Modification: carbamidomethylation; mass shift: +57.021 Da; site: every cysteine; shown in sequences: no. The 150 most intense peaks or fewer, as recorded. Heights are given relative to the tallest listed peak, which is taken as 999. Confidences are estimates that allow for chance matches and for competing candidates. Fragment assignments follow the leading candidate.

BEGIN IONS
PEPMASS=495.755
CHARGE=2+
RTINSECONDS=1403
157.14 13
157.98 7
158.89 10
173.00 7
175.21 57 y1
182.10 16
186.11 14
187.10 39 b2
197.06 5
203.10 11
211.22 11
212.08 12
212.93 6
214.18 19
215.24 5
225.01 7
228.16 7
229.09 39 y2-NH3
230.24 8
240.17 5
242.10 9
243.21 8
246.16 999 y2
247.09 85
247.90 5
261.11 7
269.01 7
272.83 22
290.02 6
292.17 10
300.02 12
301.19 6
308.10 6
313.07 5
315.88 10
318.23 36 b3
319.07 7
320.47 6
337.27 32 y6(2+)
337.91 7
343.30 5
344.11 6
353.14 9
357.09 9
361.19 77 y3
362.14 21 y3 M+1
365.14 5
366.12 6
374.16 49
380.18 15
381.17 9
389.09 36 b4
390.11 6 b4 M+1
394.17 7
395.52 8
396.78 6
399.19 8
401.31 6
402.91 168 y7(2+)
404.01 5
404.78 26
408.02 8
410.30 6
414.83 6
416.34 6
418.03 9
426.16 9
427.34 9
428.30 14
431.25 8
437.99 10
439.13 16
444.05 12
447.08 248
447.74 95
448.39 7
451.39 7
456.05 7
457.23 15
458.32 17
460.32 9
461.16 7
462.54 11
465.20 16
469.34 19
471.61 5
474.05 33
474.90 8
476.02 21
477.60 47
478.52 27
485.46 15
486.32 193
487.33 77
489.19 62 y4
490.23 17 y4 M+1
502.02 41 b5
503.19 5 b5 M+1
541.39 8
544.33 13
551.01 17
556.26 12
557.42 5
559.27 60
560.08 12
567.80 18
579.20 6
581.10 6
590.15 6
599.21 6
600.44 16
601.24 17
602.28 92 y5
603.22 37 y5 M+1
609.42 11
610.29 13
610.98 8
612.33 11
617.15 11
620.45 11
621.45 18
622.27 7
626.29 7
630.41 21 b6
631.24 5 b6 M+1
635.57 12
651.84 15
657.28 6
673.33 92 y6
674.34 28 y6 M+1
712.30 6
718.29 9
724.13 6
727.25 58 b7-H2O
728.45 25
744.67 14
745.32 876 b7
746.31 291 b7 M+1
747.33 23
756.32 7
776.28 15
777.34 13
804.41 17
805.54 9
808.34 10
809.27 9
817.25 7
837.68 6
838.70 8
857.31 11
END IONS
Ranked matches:
#1 GEMALKDAR [high, 99%]
Modified residues: none
Chemical formula: C40H71N13O14S
Calculated mass: 989.4964 Da
Share of listed intensity explained: 60%
Residues the ladder does not order: G1-E2

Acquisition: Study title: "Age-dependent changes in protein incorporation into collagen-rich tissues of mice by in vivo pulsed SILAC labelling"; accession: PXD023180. The biological source of the sample is Mus musculus. Cleaved with trypsin. Fragmentation: CID. Low-resolution MS/MS; allow 0.5 m/z on fragment masses.